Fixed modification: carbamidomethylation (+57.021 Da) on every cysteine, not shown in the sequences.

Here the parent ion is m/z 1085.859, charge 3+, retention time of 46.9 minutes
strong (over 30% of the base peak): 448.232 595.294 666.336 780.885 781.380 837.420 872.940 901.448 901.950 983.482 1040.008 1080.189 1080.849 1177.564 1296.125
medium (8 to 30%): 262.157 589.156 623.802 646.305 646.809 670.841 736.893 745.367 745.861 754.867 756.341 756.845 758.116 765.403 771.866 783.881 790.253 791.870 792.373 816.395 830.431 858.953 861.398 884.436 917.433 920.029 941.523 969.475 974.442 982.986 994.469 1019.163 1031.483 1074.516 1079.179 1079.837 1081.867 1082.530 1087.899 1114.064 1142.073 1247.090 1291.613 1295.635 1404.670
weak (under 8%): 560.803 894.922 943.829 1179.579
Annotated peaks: y(3) at 448.232 | y(4) at 595.294 | y(11)++ at 646.305 | y(5) at 666.336 | b(13)-H2O++ at 670.841 | b(14)++ at 745.367 | y(13)++ at 756.341 | y(13)++ 13C at 756.845 | y(6) at 765.403 | b(15)-H2O++ at 771.866 | b(15)++ at 780.885 | b(15)++ 13C at 781.380 | y(14)++ at 791.870 | b(16)++ at 837.420 | b(17)++ at 872.940 | b(18)++ at 901.448 | b(18)++ 13C at 901.950 | b(9) at 974.442 | b(19)++ at 982.986 | b(19)++ 13C at 983.482 | b(10) at 1031.483 | b(20)++ at 1040.008 | precursor-H2O+++ at 1079.837 | precursor-NH3+++ at 1080.189 | y(10) at 1177.564 | y(11) at 1291.613 | b(25)++ at 1295.635 | b(27)++ at 1404.670
Sequence: SNESEADKIGLTLMAIAGYNPEDAVAFWSR
Estimated confidence: 0.90
Alternatives: n/a
Mods: none; Theoretical neutral mass: 3254.5554 Da; Backbone bonds with an ion: 13 of 29; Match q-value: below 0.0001; Residues the ladder does not order: S1-I9, L11-M14, P21-A24, W28-R30

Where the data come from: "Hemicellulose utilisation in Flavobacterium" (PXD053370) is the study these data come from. The biological source of the sample is Flavobacterium sp. F52. Recorded for this sample: strain: DSM2064 (UW101); material: whole cells; medium: minimal A medium with xyloglucan. Digestion protease: trypsin. Instrument used: Orbitrap Fusion.